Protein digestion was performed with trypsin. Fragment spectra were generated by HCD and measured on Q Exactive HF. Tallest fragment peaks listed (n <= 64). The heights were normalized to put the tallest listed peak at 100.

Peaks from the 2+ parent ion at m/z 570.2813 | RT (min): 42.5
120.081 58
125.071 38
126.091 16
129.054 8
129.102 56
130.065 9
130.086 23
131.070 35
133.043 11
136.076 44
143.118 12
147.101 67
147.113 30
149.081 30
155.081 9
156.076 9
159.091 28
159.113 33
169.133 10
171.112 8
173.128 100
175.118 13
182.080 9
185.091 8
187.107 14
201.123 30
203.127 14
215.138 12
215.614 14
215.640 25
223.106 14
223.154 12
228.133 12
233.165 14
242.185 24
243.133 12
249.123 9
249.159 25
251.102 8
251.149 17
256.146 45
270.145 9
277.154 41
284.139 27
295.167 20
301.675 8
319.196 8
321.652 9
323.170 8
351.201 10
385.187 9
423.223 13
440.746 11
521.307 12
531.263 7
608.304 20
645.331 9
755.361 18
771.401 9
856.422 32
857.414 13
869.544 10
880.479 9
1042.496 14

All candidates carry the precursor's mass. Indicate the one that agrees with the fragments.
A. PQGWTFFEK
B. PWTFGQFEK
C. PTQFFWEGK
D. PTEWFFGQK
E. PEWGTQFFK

B, peptide PWTFGQFEK.

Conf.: 99%
Marked peaks: 120.08 [imm. F], 129.10 [y1-H2O], 130.09 [y1-NH3], 147.11 [y1], 159.09 [imm. W], 256.15 [a2], 284.14 [b2], 385.19 [b3], 423.22 [y3], 608.30 [y5], 856.42 [y7], 1042.50 [y8]